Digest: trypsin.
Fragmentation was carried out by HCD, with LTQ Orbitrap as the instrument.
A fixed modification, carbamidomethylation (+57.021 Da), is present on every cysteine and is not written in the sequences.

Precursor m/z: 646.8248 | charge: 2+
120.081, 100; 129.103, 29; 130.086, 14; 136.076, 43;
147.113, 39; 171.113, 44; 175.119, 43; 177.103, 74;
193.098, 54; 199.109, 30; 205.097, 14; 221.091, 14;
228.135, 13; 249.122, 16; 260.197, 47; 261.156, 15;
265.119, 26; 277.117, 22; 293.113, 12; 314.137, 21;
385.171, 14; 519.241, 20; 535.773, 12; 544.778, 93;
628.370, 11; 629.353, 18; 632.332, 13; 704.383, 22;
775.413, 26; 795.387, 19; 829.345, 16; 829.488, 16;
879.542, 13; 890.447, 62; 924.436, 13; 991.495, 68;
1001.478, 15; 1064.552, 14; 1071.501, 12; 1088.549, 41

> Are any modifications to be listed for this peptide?
No modification to report.

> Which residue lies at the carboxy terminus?
The residue is lysine (K).

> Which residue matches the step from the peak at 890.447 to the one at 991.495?
Measured gap 101.048 versus residue mass 101.048: a match to threonine (T).

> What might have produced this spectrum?
GFPTDATLDDIK
Estimated probability: 99%

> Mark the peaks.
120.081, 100 [F immonium]; 129.103, 29 [y1-H2O]; 130.086, 14 [y1-NH3]; 136.076, 43 [unassigned];
147.113, 39 [y1]; 171.113, 44 [int(PT-CO)]; 175.119, 43 [unassigned]; 177.103, 74 [a2];
193.098, 54 [unassigned]; 199.109, 30 [int(PT)]; 205.097, 14 [b2]; 221.091, 14 [unassigned];
228.135, 13 [unassigned]; 249.122, 16 [unassigned]; 260.197, 47 [y2]; 261.156, 15 [unassigned];
265.119, 26 [unassigned]; 277.117, 22 [unassigned]; 293.113, 12 [unassigned]; 314.137, 21 [int(PTD)];
385.171, 14 [int(PTDA)]; 519.241, 20 [unassigned]; 535.773, 12 [y10-H2O^2]; 544.778, 93 [y10^2];
628.370, 11 [unassigned]; 629.353, 18 [unassigned]; 632.332, 13 [unassigned]; 704.383, 22 [y6];
775.413, 26 [y7]; 795.387, 19 [unassigned]; 829.345, 16 [unassigned]; 829.488, 16 [unassigned];
879.542, 13 [unassigned]; 890.447, 62 [y8]; 924.436, 13 [unassigned]; 991.495, 68 [y9];
1001.478, 15 [unassigned]; 1064.552, 14 [unassigned]; 1071.501, 12 [unassigned]; 1088.549, 41 [y10]
Apparently also in the isolation window: GYFEYIEENK (2+), giving b2 221.09, y2 261.16, y4 519.24, y6 795.39, y7 924.44, y8 1071.50